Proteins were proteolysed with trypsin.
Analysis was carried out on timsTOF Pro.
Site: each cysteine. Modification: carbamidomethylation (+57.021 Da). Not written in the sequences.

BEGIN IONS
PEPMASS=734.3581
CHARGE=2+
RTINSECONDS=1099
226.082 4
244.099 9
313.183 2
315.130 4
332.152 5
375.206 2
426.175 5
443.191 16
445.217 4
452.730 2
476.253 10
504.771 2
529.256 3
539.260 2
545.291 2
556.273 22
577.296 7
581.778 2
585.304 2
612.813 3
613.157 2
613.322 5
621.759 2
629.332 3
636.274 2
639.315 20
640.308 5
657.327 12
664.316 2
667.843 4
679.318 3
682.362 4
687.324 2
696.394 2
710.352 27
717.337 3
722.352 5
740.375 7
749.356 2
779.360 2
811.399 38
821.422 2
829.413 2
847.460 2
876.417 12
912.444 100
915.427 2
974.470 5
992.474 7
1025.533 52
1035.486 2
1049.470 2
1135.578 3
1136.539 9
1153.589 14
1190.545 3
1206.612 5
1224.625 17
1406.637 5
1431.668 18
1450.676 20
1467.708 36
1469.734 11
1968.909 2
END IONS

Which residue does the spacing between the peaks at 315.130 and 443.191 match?
The gap is 128.061, which matches glutamine (Q), residue mass 128.059.

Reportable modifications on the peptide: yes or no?
No modification to report.

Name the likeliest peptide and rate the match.
DQAQLTTAYTEAR
Probability: 99%

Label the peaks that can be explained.
b2-H2O 226.082
b2 244.099
b3 315.130
y3 375.206
b4 443.191
y4 476.253
b5 556.273
y10²⁺ 577.296
y11²⁺ 612.813
a6 629.332
y5 639.315
b6-NH3 640.308
b6 657.327
y12-H2O²⁺ 667.843
y6 710.352
b7-H2O 740.375
y7 811.399
b8 829.413
y8 912.444
b9-H2O 974.470
b9 992.474
y9 1025.533
y10-H2O 1135.578
y10-NH3 1136.539
y10 1153.589
y11-H2O 1206.612
y11 1224.625
precursor 1467.708

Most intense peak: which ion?
The peak at m/z 912.444 belongs to y8, i.e. the last 8 residues (TTAYTEAR), charge 1+.

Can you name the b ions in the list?
b2, b3, b4, b5, b6, b8 and b9.

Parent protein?
ADP-ribosylation factor GTPase-activating protein AGD6 (AM587_10011939, A0A0W8DTP8), residues 195 to 207; it is shared, with other genes numbering 3.